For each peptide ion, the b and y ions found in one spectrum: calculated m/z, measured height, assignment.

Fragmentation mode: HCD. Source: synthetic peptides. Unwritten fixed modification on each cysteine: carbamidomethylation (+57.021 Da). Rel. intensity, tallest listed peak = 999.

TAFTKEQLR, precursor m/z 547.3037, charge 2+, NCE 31
(173.09, 419) = b2
(175.12, 162) = y1
(288.20, 107) = y2
(320.16, 122) = b3
(337.20, 99) = y5++
(387.73, 177) = y6++
(416.26, 98) = y3
(421.21, 68) = b4
(461.26, 999) = y7++
(496.78, 338) = y8++
(545.30, 457) = y4
(673.40, 406) = y5
(774.45, 794) = y6
(806.40, 35) = b7
(921.52, 517) = y7

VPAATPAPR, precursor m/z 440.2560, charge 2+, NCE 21
(175.12, 1) = y1
(197.13, 53) = b2
(220.63, 1) = y4++
(268.17, 22) = b3
(271.16, 3) = y5++
(272.17, 2) = y2
(339.20, 24) = b4
(343.21, 2) = y3
(390.72, 639) = y8++
(440.25, 999) = b5
(440.26, 999) = y4
(537.30, 1) = b6
(541.31, 50) = y5
(608.34, 2) = b7
(612.35, 50) = y6
(683.38, 111) = y7
(780.44, 26) = y8

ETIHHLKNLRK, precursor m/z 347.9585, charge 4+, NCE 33
(147.11, 196) = y1
(265.67, 98) = y4++
(303.21, 154) = y2
(303.53, 90) = y7+++
(329.72, 121) = y5++
(349.22, 397) = y8+++
(386.26, 97) = y6++
(414.91, 61) = b10+++
(416.30, 296) = y3
(454.79, 514) = y7++
(523.32, 397) = y8++
(530.34, 999) = y4
(658.44, 439) = y5
(771.52, 471) = y6
(908.58, 104) = y7

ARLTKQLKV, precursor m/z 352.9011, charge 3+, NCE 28
(118.09, 510) = y1
(221.64, 38) = b4++
(228.15, 457) = b2
(244.17, 24) = y4++
(246.18, 510) = y2
(285.69, 78) = b5++
(308.21, 36) = y5++
(341.23, 409) = b3
(349.72, 445) = b6++
(359.27, 243) = y3
(406.26, 373) = b7++
(415.28, 176) = y7++
(442.28, 888) = b4
(470.31, 890) = b8++
(487.32, 210) = y4
(493.33, 23) = y8++
(570.37, 999) = b5
(615.42, 71) = y5
(698.43, 369) = b6
(811.51, 278) = b7

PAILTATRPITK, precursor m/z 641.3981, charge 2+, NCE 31
(147.11, 90) = y1
(169.10, 799) = b2
(248.16, 108) = y2
(282.18, 735) = b3
(395.27, 179) = b4
(412.75, 10) = b8++
(444.27, 12) = y8++
(458.30, 83) = y4
(496.31, 51) = b5
(500.81, 74) = y9++
(517.82, 27) = b10++
(557.35, 228) = y10++
(567.35, 15) = b6
(568.35, 34) = b11++
(592.87, 120) = y11++
(614.40, 76) = y5
(668.40, 54) = b7
(715.45, 220) = y6
(786.48, 394) = y7
(824.50, 79) = b8
(887.53, 999) = y8
(1000.61, 804) = y9
(1034.64, 71) = b10
(1113.70, 268) = y10
(1135.68, 37) = b11
(1184.74, 111) = y11

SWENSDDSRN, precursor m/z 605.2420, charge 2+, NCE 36
(133.06, 56) = y1
(274.12, 725) = b2
(289.16, 46) = y2
(376.19, 806) = y3
(403.16, 65) = b3
(491.22, 317) = y4
(606.25, 171) = y5
(693.28, 481) = y6
(807.32, 689) = y7
(936.37, 999) = y8

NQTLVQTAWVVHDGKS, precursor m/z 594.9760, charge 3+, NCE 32
(106.05, 31) = y1
(243.11, 999) = b2
(272.13, 59) = y5++
(291.17, 228) = y3
(321.66, 43) = y6++
(344.16, 234) = b3
(371.20, 125) = y7++
(406.19, 287) = y4
(457.24, 57) = b4
(464.24, 250) = y8++
(499.76, 49) = y9++
(543.25, 923) = y5
(550.28, 184) = y10++
(556.31, 103) = b5
(614.31, 303) = y11++
(642.32, 888) = y6
(663.84, 325) = y12++
(720.39, 193) = y13++
(741.39, 637) = y7
(770.91, 141) = y14++
(927.47, 785) = y8
(998.51, 418) = y9
(1099.55, 588) = y10
(1227.61, 225) = y11
(1326.68, 59) = y12

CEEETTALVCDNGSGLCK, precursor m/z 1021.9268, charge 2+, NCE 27
(290.08, 343) = b2
(419.12, 283) = b3
(548.17, 211) = b4
(735.35, 253) = y7
(850.37, 242) = y8
(934.38, 153) = b8
(1010.40, 999) = y9
(1109.47, 898) = y10
(1222.56, 707) = y11
(1293.59, 447) = y12
(1394.64, 408) = y13
(1495.69, 258) = y14
(1624.73, 171) = y15

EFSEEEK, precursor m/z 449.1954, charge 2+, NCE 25
(147.11, 161) = y1
(276.16, 157) = y2
(277.12, 39) = b2
(311.14, 197) = y5++
(384.67, 53) = y6++
(405.20, 266) = y3
(534.24, 236) = y4
(621.27, 999) = y5
(768.34, 49) = y6

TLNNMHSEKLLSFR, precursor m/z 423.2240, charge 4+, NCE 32
(175.12, 285) = y1
(215.14, 126) = b2
(318.20, 48) = y5++
(322.19, 100) = y2
(382.24, 39) = y6++
(409.22, 849) = y3
(443.22, 39) = b4
(454.57, 56) = y11+++
(490.28, 120) = y8++
(492.59, 94) = y12+++
(522.30, 999) = y4
(530.28, 38) = y13+++
(558.81, 334) = y9++
(624.33, 151) = y10++
(635.39, 456) = y5
(681.35, 132) = y11++
(738.37, 177) = y12++
(763.48, 102) = y6
(892.53, 105) = y7
(979.56, 246) = y8
(1116.62, 63) = y9

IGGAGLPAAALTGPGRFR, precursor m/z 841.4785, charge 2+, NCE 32
(171.11, 46) = b2
(175.12, 378) = y1
(228.13, 223) = b3
(299.17, 52) = b4
(322.19, 52) = y2
(356.19, 999) = b5
(469.28, 246) = b6
(607.34, 929) = y12++
(689.38, 82) = y6
(727.91, 60) = y15++
(756.43, 69) = y16++
(784.94, 166) = y17++
(790.43, 172) = y7
(903.52, 50) = y8
(974.55, 62) = y9
(1045.59, 55) = y10
(1213.68, 769) = y12

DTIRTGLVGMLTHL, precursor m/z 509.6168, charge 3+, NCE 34
(132.10, 160) = y1
(242.15, 21) = y4++
(269.16, 423) = y2
(322.67, 29) = b6++
(370.21, 294) = y3
(379.21, 43) = b7++
(483.29, 255) = y4
(486.27, 40) = b4
(599.34, 49) = y11++
(614.33, 108) = y5
(644.34, 341) = b6
(655.88, 103) = y12++
(671.35, 611) = y6
(757.42, 999) = b7
(770.42, 38) = y7
(856.49, 79) = b8
(913.51, 127) = b9

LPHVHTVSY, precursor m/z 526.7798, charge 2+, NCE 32
(182.08, 719) = y1
(211.14, 125) = b2
(269.11, 999) = y2
(292.67, 66) = b5++
(343.19, 262) = b6++
(348.20, 97) = b3
(368.18, 20) = y3
(392.73, 92) = b7++
(421.71, 125) = y7++
(436.24, 123) = b8++
(447.27, 86) = b4
(469.23, 15) = y4
(470.24, 285) = y8++
(584.33, 151) = b5
(606.29, 112) = y5
(685.38, 193) = b6
(705.36, 49) = y6
(784.45, 96) = b7
(842.42, 121) = y7
(871.48, 43) = b8
(939.47, 80) = y8